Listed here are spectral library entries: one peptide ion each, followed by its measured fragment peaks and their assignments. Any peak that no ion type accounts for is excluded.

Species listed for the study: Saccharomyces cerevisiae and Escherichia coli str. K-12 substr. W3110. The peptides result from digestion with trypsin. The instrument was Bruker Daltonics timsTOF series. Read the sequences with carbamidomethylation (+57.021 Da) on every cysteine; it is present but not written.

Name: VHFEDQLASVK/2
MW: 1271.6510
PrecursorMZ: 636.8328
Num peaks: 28
237.134 16 b2
246.180 5 y2
277.119 2 int. FE
333.215 6 y3
373.136 2 int. EDQ
384.204 10 b3
404.251 8 y4
435.215 5 b7++
486.222 2 int. EDQL
513.249 5 b4
520.201 6 int. FEDQ
529.207 2 int. HFED
578.790 3 y10-NH3++
587.295 47 y10++
628.263 2 b5
645.389 3 y6
756.332 15 b6
760.415 15 y7
869.414 12 b7
871.458 4 y8-H2O
872.419 4 y8-NH3
889.460 24 y8
940.452 6 b8
1009.462 3 b9-H2O
1018.511 7 y9-H2O
1027.493 3 b9
1036.528 100 y9
1173.600 3 y10
ID confidence: confident